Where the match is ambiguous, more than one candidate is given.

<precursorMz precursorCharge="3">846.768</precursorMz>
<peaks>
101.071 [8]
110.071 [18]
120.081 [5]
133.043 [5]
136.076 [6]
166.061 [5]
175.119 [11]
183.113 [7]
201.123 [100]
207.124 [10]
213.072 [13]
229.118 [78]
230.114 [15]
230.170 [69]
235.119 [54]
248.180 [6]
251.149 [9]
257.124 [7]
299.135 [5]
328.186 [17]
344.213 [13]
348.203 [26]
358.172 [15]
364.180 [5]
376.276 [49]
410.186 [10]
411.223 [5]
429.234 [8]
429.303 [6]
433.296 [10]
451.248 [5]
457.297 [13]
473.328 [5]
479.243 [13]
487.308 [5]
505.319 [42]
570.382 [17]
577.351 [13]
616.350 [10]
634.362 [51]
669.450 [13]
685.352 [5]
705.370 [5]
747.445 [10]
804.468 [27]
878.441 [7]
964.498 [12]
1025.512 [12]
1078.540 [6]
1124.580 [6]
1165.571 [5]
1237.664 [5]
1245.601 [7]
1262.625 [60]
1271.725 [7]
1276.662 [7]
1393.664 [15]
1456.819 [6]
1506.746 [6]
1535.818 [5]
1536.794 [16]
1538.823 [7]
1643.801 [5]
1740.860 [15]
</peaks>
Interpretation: DLVTQQLPHLMPSNC(cam)GLEEK(tmt)
Confidence: 99%
Alternative assignments: none
PTMs: carbamidomethylation on C15 and a TMT 6/10/11-plex tag on K20; Molecular formula: C106[13C]4H181N28[15N]O35S2; Monoisotopic mass: 2537.2821 Da; Explained intensity: 77%; Bonds covered: 17 of 19; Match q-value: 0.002; From protein: Protein S100-A14 (S100A14, Q9HCY8); Position in protein: 48-67
Annotated peaks:
<peaks>
101.071 [8] [imm Q]
110.071 [18] [imm H]
120.081 [5] [?]
133.043 [5] [imm C(cam)]
136.076 [6] [?]
166.061 [5] [?]
175.119 [11] [?]
183.113 [7] [?]
201.123 [100] [a2]
207.124 [10] [int PH-CO]
213.072 [13] [?]
229.118 [78] [b2]
230.114 [15] [int TQ]
230.170 [69] [tag ion]
235.119 [54] [int PH]
248.180 [6] [?]
251.149 [9] [int HL]
257.124 [7] [int QQ]
299.135 [5] [int PSN]
328.186 [17] [b3]
344.213 [13] [?]
348.203 [26] [int LPH]
358.172 [15] [int TQQ]
364.180 [5] [?]
376.276 [49] [y1]
410.186 [10] [?]
411.223 [5] [b4-H2O]
429.234 [8] [b4]
429.303 [6] [?]
433.296 [10] [?]
451.248 [5] [?]
457.297 [13] [?]
473.328 [5] [?]
479.243 [13] [int PHLM]
487.308 [5] [y2-H2O]
505.319 [42] [y2]
570.382 [17] [?]
577.351 [13] [?]
616.350 [10] [y3-H2O]
634.362 [51] [y3]
669.450 [13] [?]
685.352 [5] [b6]
705.370 [5] [?]
747.445 [10] [y4]
804.468 [27] [y5]
878.441 [7] [?]
964.498 [12] [y6]
1025.512 [12] [?]
1078.540 [6] [y7]
1124.580 [6] [?]
1165.571 [5] [y8]
1237.664 [5] [?]
1245.601 [7] [y9-NH3]
1262.625 [60] [y9]
1271.725 [7] [?]
1276.662 [7] [b11]
1393.664 [15] [y10]
1456.819 [6] [?]
1506.746 [6] [y11]
1535.818 [5] [?]
1536.794 [16] [?]
1538.823 [7] [?]
1643.801 [5] [y12]
1740.860 [15] [y13]
</peaks>

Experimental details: The sample derives from Homo sapiens. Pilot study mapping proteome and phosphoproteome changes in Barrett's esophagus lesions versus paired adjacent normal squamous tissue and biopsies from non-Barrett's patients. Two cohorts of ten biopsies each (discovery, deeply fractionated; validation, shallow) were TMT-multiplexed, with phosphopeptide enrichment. Experimental condition: material: esophageal biopsy; multiplexed: Barrett's esophagus, paired adjacent normal and non-Barrett's control biopsies. Digestion: trypsin. The mass spectrometer was Q Exactive HF-X. Fragment m/z values are singly charged equivalents where a charge could be assigned, and as recorded otherwise.